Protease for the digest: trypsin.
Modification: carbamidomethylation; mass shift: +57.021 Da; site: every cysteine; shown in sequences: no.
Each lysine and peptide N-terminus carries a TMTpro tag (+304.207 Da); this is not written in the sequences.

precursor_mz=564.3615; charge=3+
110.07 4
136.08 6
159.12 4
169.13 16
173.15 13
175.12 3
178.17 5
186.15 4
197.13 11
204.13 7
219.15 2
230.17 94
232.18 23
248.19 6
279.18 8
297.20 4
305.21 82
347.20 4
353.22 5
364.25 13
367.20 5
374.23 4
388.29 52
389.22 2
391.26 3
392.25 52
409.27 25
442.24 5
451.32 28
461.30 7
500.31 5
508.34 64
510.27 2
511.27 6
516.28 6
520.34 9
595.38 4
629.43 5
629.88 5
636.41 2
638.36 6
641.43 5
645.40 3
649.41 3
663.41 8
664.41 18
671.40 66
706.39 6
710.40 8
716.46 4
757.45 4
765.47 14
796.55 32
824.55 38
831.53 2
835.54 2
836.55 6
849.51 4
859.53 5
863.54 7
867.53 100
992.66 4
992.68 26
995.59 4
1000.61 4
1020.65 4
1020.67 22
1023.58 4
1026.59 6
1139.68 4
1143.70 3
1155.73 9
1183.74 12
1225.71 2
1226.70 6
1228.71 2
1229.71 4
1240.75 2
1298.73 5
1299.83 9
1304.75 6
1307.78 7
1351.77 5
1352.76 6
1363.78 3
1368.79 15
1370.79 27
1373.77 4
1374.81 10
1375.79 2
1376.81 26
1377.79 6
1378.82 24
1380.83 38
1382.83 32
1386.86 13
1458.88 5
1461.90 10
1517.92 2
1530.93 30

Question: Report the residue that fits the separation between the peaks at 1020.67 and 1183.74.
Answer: It works out to 163.07, which fits tyrosine (Y) (residue mass 163.06).

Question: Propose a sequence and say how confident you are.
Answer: SKPVYGK
Confidence: 0.99

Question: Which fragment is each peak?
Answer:
m/z 136.08: imm. Y
m/z 305.21: whole tag
m/z 364.25: a1
m/z 392.25: b1
m/z 451.32: y1
m/z 461.30: b3²⁺
m/z 508.34: y2
m/z 629.43: KPV internal
m/z 671.40: y3
m/z 796.55: a2
m/z 824.55: b2
m/z 867.53: y5
m/z 992.68: a4
m/z 1020.67: b4
m/z 1155.73: a5
m/z 1183.74: b5
m/z 1240.75: b6
m/z 1299.83: y6

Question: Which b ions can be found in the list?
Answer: b1, b2, b3, b4, b5 and b6.

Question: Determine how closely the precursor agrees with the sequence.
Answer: m/z calculated: 564.3606. Resulting error: +1.6 ppm.